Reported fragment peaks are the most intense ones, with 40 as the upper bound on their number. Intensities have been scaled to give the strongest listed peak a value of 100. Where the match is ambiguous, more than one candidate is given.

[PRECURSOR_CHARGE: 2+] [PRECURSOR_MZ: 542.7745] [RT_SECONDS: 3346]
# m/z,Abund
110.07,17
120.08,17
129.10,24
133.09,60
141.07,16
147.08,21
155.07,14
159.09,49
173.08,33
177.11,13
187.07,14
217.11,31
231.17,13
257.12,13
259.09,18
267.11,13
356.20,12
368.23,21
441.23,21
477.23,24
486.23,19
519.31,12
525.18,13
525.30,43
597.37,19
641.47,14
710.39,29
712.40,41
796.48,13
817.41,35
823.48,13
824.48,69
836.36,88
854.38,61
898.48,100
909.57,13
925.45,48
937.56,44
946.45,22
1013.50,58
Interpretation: ADWDTKHVL
Probability correct: 0.99
Runners-up: none found
Mods: none; Mass error: -0.4 ppm; Matched intensity: 44%; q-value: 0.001; From protein: Eukaryotic translation initiation factor 3 subunit I (EIF3I, Q13347); Location: 60-68; Order taken from the database: T5-K6
Explained peaks:
ion	m/z
imm(H)	110.07
imm(W)	159.09
b2	187.07
y2	231.17
y3	368.23
y7-NH3²⁺	441.23
b8²⁺	477.23
y5	597.37
y6	712.40
b7-H2O	836.36
b7	854.38
y7	898.48
y8	1013.50

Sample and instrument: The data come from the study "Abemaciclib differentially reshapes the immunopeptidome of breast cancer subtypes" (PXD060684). Organism(s): Homo sapiens. Recorded for this sample: strain: CAMA-1; material: cell line; health: breast adenocarcinoma (HR+); treatment: abemaciclib. These peptides were analyzed without prior protease digestion. Data were collected on LTQ FT.